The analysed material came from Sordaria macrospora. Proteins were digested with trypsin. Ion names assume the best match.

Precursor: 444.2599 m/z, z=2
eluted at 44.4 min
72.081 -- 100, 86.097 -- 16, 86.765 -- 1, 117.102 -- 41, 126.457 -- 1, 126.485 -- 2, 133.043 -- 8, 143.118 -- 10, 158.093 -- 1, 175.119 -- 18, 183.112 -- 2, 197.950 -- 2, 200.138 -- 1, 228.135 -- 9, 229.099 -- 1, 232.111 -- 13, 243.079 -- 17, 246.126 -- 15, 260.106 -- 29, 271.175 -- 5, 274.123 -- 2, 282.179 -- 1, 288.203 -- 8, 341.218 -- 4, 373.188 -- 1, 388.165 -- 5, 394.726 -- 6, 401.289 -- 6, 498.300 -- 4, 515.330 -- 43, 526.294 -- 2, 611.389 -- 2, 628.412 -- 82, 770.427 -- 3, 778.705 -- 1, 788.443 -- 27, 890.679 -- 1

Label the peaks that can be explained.
72.081: immonium V
86.097: immonium L/I
133.043: immonium C(cam)
158.093: y1-NH3
175.119: y1
200.138: LN-CO internal
228.135: LN internal
232.111: a2
246.126: C(+57.02)L-CO internal
260.106: b2
271.175: y2-NH3
274.123: C(+57.02)L internal
288.203: y2
341.218: LNI internal
373.188: b3
388.165: C(+57.02)LN internal
394.726: y6++
401.289: y3
498.300: y4-NH3
515.330: y4
611.389: y5-NH3
628.412: y5
788.443: y6

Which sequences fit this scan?
1. VC(+57.02)LNILR | almost certain

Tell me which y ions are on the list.
y1, y2, y3, y4, y5 and y6.

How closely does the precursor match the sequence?
The computed m/z is 444.2602; the error is therefore -0.7 ppm.

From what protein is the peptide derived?
NEDD8-conjugating enzyme UBC12 (SMACR_03110, A0A8S9A1D2), residues 112 to 118.

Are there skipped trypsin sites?
Zero.